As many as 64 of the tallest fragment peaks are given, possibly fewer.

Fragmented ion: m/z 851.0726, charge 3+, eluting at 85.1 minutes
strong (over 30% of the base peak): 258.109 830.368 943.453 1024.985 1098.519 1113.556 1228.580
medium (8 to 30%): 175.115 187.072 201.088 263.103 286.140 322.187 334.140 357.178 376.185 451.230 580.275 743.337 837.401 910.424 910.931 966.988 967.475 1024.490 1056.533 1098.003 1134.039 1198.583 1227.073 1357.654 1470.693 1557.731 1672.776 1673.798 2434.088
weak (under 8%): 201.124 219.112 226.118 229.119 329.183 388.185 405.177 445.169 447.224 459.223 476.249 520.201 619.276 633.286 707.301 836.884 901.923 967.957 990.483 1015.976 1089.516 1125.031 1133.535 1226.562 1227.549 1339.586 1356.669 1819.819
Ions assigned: internal-GE 187.072 | internal-EA 201.088 | internal-LS 201.124 | internal-AF 219.112 | y3²⁺ 226.118 | internal-DL 229.119 | internal-GEA 258.109 | internal-FD 263.103 | b3 286.140 | y2 322.187 | a4 329.183 | internal-AFD 334.140 | b4 357.178 | internal-FDL 376.185 | internal-GEAF 405.177 | internal-AFDL 447.224 | y3 451.230 | y4 580.275 | b6 619.276 | y5 743.337 | y6 830.368 | y14²⁺ 836.884 | y15-NH3²⁺ 901.923 | y15²⁺ 910.424 | y7 943.453 | y16²⁺ 966.988 | y17-NH3²⁺ 1015.976 | y17²⁺ 1024.490 | y8 1056.533 | y18-NH3²⁺ 1089.516 | y18²⁺ 1098.003 | y9 1113.556 | y19-NH3²⁺ 1125.031 | y19²⁺ 1133.535 | y21²⁺ 1226.562 | y10 1228.580 | y11 1356.669 | y12 1470.693 | y13 1557.731 | y14 1672.776 | y15 1819.819 | y21-H2O 2434.088
Top hit: VGEAFDLFDSNKDGLLSYEEFR
Reliability: almost certain
Other possibilities: -
Modifications: none
Monoisotopic mass: 2550.1914 Da
Explained intensity: 72%
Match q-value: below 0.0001
Protein: Calmodulin (SMACR_00692, A0A8S8ZWS0)
Protein positions: 29-50
Neutral mass: 2550.196 Da

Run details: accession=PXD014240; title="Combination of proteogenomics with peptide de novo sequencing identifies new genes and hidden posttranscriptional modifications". The sample under study is from Sordaria macrospora. Recorded for this sample: strain: R19027 (wild type); genotype: wild type; genome: PRJNA391581; material: mycelium; time: 7 days; medium: BMM liquid medium; method: trypsin digestion, pH 8. Protease used: trypsin.